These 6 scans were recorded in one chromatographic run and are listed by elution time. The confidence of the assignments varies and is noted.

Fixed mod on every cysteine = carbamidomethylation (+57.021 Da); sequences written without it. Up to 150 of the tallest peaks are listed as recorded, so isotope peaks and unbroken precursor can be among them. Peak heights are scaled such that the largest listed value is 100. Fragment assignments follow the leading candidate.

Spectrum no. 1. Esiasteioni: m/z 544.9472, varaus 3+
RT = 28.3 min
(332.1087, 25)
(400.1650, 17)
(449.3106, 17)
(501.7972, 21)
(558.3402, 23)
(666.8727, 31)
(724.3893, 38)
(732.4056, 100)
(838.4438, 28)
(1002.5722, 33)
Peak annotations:
ion	m/z
int(DSE)	332.1087
y9(2+)	501.7972
y10(2+)	558.3402
y6	732.4056
y9	1002.5722
Proposed peptides:
1. ADDSEIAAKPVQFNK [60%]

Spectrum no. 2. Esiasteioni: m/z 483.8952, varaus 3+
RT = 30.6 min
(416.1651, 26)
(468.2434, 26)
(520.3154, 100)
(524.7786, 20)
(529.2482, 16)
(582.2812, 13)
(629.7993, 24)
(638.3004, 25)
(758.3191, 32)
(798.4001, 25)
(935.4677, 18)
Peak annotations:
ion	m/z
y7(2+)	468.2434
y4	520.3154
y8(2+)	524.7786
y9(2+)	582.2812
y6	798.4001
y7	935.4677
Proposed peptides:
1. GDNDLHYDPYIK [90%]

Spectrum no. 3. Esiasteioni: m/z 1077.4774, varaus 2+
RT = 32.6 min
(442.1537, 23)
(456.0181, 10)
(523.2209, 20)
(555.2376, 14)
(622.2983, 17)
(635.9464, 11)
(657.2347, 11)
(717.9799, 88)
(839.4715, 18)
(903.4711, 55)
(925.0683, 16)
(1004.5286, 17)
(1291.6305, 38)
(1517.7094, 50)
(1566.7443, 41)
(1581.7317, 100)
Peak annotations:
ion	m/z
b5-18	442.1537
y4	523.2209
b6-18	555.2376
y5	622.2983
y8-64	839.4715
y8	903.4711
y9	1004.5286
y15-64	1517.7094
Proposed peptides:
1. DGSEALGSM[Oxidation]GNDTPLAVM[Oxidation]SNR [60%]

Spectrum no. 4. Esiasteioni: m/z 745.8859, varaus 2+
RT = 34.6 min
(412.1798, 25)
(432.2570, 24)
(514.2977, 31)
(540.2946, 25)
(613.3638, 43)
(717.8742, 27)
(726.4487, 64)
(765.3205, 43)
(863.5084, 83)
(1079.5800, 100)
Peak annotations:
ion	m/z
b4	412.1798
y7(2+)	432.2570
y4	514.2977
y9(2+)	540.2946
y5	613.3638
y6	726.4487
b7	765.3205
y7	863.5084
y9	1079.5800
Proposed peptides:
1. [Gln->pyro-Glu]-QSNVSEHLVEIPR [90%]

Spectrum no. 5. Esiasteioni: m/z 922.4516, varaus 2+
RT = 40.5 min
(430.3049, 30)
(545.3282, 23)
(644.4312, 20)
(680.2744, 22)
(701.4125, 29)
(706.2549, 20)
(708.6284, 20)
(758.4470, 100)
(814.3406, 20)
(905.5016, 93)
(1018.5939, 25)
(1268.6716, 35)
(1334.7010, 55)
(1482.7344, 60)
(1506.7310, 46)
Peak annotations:
ion	m/z
y4	430.3049
y5	545.3282
y7	701.4125
y8	758.4470
y9	905.5016
y10	1018.5939
y13	1334.7010
Proposed peptides:
1. FSQM[Oxidation]NSDLFGGVDAIVK [90%]

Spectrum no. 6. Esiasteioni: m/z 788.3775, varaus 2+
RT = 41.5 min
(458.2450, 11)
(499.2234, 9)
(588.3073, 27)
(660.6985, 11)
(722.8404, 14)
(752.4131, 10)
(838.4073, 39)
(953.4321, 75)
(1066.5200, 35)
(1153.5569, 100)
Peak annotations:
ion	m/z
y5	588.3073
y7	838.4073
y8	953.4321
y9	1066.5200
y10	1153.5569
Proposed peptides:
1. GFAFSIDSYGLDQR [90%]

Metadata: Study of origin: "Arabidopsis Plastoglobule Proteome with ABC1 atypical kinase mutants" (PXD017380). Source organism: Arabidopsis thaliana. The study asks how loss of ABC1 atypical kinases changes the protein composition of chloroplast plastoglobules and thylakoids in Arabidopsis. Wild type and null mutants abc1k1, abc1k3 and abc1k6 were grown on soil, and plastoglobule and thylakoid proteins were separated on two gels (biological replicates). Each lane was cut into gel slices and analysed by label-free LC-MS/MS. The sample: strain: Col-0; time: 2.5 weeks growth; medium: soil, 16 hour photoperiod. Proteolysis: trypsin. Measured on Q Exactive.